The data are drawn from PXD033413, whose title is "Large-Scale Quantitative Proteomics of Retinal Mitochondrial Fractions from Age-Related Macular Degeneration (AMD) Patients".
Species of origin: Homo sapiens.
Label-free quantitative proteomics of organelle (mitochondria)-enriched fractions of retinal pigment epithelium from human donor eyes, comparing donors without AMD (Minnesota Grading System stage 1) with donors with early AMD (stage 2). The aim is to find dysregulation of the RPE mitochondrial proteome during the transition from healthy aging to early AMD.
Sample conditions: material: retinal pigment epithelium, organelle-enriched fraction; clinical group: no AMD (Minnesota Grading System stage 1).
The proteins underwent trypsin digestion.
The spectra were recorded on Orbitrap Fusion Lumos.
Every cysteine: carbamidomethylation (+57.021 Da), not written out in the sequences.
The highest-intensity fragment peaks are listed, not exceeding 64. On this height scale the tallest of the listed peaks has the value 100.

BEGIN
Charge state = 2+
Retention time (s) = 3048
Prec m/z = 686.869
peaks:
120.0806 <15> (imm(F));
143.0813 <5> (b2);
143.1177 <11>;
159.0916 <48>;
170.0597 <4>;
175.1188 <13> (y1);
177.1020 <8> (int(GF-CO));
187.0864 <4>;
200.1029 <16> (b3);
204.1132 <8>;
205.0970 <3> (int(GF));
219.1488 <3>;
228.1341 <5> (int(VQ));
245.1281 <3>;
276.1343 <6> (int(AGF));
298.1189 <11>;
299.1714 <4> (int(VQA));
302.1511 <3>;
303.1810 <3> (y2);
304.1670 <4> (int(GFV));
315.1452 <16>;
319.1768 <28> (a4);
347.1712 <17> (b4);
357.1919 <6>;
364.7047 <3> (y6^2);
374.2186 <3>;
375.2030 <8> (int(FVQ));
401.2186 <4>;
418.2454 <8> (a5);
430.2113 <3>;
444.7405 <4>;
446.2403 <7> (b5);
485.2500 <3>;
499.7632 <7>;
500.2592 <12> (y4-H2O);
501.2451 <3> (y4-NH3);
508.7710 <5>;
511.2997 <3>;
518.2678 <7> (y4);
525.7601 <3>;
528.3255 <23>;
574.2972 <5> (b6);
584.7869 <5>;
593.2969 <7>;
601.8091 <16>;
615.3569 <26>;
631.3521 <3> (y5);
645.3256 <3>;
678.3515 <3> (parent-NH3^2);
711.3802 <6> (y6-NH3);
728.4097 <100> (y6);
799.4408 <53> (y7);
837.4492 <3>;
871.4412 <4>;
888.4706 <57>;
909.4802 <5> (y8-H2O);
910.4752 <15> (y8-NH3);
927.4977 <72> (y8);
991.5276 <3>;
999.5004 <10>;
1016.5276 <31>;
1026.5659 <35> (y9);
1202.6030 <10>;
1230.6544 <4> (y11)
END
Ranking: {"AAGFVQAPLSQQR": "99%"}
Elemental formula: C60H97N19O18
Calculated mass: 1371.7259 Da
Share of listed intensity explained: 58%
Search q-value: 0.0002
From protein: Basigin (BSG, P35613)
Residues: 22-34
Species: Homo sapiens
Measured neutral mass: 1371.723 Da
Peptide ends: one end was not made by the enzyme